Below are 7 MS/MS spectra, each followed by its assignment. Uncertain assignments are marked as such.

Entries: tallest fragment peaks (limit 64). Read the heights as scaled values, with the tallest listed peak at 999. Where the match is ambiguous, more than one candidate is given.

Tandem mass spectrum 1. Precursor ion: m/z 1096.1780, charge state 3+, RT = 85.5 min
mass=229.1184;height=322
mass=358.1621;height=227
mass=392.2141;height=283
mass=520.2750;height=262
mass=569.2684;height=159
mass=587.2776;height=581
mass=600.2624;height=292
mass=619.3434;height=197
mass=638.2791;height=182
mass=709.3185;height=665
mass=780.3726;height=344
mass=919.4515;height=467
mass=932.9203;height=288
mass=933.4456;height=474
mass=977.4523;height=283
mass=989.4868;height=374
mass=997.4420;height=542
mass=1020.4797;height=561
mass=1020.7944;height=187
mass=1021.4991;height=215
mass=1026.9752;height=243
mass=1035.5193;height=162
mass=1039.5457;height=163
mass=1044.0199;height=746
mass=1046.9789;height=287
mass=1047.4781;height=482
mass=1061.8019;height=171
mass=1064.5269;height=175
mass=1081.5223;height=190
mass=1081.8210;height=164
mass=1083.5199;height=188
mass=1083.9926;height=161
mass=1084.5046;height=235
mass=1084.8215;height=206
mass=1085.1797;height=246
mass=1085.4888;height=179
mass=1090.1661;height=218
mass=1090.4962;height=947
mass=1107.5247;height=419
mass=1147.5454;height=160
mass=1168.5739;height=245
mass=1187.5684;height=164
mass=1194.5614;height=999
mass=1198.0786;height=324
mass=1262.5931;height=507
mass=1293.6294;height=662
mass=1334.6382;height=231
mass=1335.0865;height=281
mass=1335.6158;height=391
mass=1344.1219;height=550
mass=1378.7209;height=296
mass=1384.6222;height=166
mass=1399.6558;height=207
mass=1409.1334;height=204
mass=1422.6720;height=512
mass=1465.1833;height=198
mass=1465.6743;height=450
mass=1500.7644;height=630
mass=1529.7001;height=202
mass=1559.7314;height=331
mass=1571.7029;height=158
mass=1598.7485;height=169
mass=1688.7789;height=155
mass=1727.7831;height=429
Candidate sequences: no confident match

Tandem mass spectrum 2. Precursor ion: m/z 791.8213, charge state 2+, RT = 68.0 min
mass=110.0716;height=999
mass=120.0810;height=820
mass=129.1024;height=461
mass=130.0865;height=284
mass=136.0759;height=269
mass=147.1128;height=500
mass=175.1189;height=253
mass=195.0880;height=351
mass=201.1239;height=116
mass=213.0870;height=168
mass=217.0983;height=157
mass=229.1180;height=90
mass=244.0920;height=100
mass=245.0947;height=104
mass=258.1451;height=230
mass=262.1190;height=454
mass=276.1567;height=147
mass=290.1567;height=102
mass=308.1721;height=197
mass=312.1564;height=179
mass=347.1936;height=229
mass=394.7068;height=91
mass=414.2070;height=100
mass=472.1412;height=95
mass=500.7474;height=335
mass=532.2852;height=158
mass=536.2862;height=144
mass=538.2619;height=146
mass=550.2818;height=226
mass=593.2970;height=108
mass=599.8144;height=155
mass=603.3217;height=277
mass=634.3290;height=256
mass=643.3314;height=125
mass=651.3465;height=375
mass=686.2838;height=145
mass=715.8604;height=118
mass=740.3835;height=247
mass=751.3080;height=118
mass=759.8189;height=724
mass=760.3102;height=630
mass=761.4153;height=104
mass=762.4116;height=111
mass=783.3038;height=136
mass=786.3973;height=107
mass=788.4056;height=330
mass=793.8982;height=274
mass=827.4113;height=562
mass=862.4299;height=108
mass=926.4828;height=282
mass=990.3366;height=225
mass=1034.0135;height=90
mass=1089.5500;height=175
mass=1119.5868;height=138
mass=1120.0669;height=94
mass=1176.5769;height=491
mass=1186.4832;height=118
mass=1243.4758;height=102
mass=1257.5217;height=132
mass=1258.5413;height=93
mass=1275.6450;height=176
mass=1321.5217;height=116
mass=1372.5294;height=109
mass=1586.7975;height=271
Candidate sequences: {"FNADEFEDM[Oxidation]VAEK + a sodium ion in place of a proton (+21.982 Da) (site open)": 0.40}
Ion assignments:
ion	m/z
imm(F)	120.0810
y(1)-H2O	129.1024
y(1)-NH3	130.0865
y(1)	147.1128
b(2)-NH3	245.0947
y(2)-H2O	258.1451
b(2)	262.1190
y(2)	276.1567
y(3)	347.1936
y(5)	593.2970
parent-CH4SO²⁺	759.8189
parent-NH3²⁺	783.3038
b(8)	990.3366
y(10)-CH4SO	1186.4832
y(11)-CH4SO	1257.5217
y(11)	1321.5217
b(12)-CH4SO	1372.5294

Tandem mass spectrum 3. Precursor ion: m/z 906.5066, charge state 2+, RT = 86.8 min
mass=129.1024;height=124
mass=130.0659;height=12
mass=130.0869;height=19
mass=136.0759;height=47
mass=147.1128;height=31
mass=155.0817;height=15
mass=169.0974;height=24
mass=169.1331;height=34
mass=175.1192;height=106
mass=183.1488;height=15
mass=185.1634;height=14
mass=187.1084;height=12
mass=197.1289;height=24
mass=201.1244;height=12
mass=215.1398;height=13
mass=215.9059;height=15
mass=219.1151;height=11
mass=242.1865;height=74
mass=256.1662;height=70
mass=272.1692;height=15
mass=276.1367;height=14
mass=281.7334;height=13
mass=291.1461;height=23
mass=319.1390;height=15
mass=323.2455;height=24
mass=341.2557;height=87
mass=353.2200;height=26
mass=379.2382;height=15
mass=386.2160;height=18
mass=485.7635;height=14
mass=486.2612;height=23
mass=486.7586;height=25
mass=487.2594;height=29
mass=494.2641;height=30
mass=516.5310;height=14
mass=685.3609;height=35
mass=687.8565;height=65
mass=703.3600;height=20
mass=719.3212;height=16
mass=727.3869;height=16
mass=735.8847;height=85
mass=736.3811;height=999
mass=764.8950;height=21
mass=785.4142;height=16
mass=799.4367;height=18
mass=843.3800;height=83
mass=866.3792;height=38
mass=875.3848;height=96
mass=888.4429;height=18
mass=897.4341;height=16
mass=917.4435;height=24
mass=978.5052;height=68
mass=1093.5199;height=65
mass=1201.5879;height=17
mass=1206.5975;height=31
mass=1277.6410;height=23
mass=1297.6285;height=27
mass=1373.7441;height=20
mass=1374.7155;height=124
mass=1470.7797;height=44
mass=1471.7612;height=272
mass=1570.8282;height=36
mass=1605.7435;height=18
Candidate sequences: {"LKVPPAIN[Deamidated]QFTQALDR": 0.98}
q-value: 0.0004
Ion assignments:
ion	m/z
int PA	169.0974
int VP-CO	169.1331
y(1)	175.1192
int VP	197.1289
b(2)	242.1865
int QF	276.1367
b(3)-H2O	323.2455
b(3)	341.2557
int PPAIN[Deamidated]	494.2641
y(6)-H2O	685.3609
y(12)²⁺	687.8565
y(6)	703.3600
y(13)-H2O²⁺	727.3869
y(13)²⁺	736.3811
y(8)	978.5052
y(9)	1093.5199
y(10)	1206.5975
y(11)	1277.6410
y(12)	1374.7155
y(13)	1471.7612
y(14)	1570.8282

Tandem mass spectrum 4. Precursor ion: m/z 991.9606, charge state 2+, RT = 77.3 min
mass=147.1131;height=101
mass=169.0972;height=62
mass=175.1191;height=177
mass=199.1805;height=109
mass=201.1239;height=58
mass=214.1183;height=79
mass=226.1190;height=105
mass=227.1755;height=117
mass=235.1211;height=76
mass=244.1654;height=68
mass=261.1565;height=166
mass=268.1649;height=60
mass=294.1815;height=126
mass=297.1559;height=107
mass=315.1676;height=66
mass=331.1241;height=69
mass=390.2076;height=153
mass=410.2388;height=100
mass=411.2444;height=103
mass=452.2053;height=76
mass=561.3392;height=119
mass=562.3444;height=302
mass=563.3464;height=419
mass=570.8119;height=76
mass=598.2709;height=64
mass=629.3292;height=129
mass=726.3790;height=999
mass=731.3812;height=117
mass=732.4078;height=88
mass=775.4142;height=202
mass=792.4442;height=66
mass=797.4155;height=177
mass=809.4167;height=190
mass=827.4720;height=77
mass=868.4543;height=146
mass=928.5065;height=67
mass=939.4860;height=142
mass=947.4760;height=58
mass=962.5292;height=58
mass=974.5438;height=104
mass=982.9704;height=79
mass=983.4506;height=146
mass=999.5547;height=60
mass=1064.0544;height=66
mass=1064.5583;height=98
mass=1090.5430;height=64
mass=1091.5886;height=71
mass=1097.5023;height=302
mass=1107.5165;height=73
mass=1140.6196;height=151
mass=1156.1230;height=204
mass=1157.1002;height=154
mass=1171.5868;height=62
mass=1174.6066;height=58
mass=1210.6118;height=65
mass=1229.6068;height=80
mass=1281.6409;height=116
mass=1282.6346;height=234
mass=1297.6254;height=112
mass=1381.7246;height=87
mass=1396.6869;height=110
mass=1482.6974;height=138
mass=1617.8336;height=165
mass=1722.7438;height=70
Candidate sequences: {"DATNVGDEGGFAPNILENK, carrying a sodium ion in place of a proton (+21.982 Da) at an undetermined site": 0.40}
Ion assignments:
ion	m/z
y(1)	147.1131
y(2)	261.1565
y(7)	827.4720
parent-H2O²⁺	982.9704
parent-NH3²⁺	983.4506
y(14)	1482.6974
b(17)	1722.7438

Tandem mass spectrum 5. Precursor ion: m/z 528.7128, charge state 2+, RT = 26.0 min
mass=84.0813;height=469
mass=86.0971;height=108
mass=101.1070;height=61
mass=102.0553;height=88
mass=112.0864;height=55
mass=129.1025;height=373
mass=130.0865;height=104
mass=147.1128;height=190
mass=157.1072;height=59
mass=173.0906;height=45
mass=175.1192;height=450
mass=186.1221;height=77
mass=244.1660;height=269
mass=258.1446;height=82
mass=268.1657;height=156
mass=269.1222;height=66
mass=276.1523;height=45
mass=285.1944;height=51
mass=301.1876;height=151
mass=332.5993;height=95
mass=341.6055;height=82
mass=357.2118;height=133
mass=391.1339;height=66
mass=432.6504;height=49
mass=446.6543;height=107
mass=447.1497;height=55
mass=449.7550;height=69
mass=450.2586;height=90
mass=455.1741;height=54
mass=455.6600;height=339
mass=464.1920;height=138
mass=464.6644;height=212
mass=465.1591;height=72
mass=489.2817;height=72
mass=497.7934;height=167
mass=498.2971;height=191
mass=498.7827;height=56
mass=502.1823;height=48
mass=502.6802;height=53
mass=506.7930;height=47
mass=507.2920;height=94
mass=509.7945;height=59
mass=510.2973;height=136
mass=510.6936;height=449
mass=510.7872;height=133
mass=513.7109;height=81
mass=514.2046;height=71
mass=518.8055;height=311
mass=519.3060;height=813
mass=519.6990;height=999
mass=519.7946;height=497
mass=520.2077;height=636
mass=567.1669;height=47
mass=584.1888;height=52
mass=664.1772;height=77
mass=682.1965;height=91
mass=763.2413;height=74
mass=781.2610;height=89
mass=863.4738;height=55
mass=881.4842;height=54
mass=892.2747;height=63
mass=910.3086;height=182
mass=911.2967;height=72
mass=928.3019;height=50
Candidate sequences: {"EAAEQDVEK, carrying a calcium ion in place of two protons (+37.947 Da) at an undetermined site": 0.40}
Ion assignments:
ion	m/z
imm(K-NH3)	84.0813
imm(K)	101.1070
a(1)	102.0553
y(1)-H2O	129.1025
y(1)-NH3	130.0865
y(1)	147.1128
a(2)	173.0906
y(2)-H2O	258.1446
y(2)	276.1523
y(3)-H2O	357.2118
y(8)²⁺	464.1920
parent-H2O²⁺	519.6990
parent-NH3²⁺	520.2077
b(5)	567.1669
b(6)-H2O	664.1772
b(6)	682.1965
b(7)	781.2610
b(8)	910.3086

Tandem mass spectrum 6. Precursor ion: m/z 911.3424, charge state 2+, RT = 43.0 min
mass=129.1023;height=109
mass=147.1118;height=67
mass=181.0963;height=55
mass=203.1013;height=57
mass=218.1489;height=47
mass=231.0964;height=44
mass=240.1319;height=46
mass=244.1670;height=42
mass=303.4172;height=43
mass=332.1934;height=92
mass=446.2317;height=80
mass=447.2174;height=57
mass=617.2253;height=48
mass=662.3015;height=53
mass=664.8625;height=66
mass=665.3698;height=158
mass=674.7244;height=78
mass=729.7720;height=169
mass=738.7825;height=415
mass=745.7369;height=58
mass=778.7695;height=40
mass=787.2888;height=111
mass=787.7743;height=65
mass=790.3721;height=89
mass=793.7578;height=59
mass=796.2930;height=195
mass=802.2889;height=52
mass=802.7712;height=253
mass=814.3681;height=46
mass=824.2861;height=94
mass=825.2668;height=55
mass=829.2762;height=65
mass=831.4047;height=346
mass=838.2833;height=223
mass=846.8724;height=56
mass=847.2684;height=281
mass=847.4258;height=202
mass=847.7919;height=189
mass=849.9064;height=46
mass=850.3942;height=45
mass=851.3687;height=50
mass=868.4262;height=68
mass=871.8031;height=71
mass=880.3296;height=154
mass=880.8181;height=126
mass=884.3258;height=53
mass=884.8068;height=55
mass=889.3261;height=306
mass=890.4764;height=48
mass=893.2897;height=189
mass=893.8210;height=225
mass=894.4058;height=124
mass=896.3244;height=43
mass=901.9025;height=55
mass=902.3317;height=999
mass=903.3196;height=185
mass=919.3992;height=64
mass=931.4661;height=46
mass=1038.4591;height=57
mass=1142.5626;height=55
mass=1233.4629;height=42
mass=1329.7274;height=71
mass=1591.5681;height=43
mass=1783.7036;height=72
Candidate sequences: unidentified

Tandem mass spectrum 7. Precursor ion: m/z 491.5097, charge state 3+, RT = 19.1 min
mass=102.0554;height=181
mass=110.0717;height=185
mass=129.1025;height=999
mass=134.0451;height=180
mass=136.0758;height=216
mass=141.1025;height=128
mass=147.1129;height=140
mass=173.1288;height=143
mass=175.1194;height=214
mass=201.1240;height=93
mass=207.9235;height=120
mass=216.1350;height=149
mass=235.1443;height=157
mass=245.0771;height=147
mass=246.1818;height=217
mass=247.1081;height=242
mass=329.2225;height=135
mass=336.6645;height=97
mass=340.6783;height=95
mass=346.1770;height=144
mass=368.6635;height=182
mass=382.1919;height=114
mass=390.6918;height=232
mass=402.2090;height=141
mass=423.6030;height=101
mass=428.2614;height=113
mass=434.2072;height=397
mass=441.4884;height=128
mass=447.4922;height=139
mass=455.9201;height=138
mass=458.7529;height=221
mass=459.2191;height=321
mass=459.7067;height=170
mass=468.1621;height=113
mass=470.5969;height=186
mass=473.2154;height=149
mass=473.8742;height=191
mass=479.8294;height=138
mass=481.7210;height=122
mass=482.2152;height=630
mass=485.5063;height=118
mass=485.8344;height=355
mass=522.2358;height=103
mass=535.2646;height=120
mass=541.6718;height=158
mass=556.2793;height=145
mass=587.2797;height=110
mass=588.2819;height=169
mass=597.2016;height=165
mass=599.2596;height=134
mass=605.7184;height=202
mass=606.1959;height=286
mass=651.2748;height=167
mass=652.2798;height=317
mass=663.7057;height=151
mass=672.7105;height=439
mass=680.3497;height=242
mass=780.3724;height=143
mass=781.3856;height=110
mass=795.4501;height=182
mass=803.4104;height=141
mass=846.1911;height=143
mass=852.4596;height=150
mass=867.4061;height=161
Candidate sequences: {"KGQGGAGAGDDEEED and a calcium ion in place of two protons (+37.947 Da), position not fixed by the fragments": 0.40}
Ion assignments:
ion	m/z
imm(E)	102.0554
y(1)	134.0451
y(2)-H2O	245.0771
b(11)-NH3²⁺	468.1621
parent-H2O³⁺	485.5063
parent-NH3³⁺	485.8344
b(7)	556.2793
b(13)-NH3²⁺	597.2016
b(13)²⁺	605.7184
y(7)	846.1911

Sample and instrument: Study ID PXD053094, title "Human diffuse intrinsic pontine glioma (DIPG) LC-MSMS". Source organism: Homo sapiens. Recorded for this sample: material: anti-Flag immunoprecipitate from whole-cell lysate; extract: Flag affinity pull-down, SDS-PAGE gel bands. Cleavage enzyme: trypsin. Measured on Q Exactive HF (HCD).